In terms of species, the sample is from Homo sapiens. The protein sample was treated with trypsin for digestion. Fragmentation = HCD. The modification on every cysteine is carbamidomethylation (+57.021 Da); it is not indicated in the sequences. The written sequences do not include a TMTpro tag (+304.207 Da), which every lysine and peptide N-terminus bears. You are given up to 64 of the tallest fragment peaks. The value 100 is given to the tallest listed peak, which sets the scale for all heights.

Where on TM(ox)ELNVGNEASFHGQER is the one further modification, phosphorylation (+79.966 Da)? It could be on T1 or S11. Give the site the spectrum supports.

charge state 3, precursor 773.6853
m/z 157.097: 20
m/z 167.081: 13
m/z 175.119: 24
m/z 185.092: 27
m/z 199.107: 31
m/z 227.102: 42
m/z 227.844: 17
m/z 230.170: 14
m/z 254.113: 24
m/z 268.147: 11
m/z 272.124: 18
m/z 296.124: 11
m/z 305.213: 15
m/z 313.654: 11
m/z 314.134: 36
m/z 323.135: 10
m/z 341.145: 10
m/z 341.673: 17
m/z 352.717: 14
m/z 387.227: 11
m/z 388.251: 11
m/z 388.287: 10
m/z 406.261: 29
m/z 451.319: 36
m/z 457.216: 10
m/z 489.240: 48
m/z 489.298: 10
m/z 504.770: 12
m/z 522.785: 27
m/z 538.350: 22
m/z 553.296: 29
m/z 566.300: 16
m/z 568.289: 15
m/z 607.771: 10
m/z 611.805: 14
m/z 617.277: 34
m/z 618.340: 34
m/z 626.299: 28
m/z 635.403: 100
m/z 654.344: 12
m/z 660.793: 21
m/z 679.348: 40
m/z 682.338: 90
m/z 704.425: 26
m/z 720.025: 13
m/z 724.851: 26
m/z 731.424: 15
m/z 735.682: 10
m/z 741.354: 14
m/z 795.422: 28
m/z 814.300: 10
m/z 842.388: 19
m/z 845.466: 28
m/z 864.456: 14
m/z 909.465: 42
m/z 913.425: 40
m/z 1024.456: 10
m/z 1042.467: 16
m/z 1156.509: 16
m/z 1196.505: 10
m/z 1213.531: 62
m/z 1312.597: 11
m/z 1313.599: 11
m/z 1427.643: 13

Site: S11. Peptide: TM(ox)ELNVGNEAS(ph)FHGQER. With the modification on S11 there is a fit to b1 at 406.261, b3 at 682.338 and b5 at 909.465; with it on T1 there is not.

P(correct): 99%
Annotation:
y1: 175.119
y4: 489.240
y5: 626.299
y5++: 313.654
b1: 406.261
b2: 553.296
b3: 682.338
b4: 795.422
b5: 909.465
y7-H3PO4: 842.388
y8-H3PO4: 913.425
y8-H3PO4++: 457.216
y9-H3PO4: 1042.467
y10-H3PO4: 1156.509
y11-H3PO4: 1213.531
y12-H3PO4: 1312.597
b2-CH4SO: 489.298
b3-CH4SO: 618.340
b4-CH4SO: 731.424
b5-CH4SO: 845.466
a3: 654.344
tag ion: 305.213
y12-H3PO4 isotope: 1313.599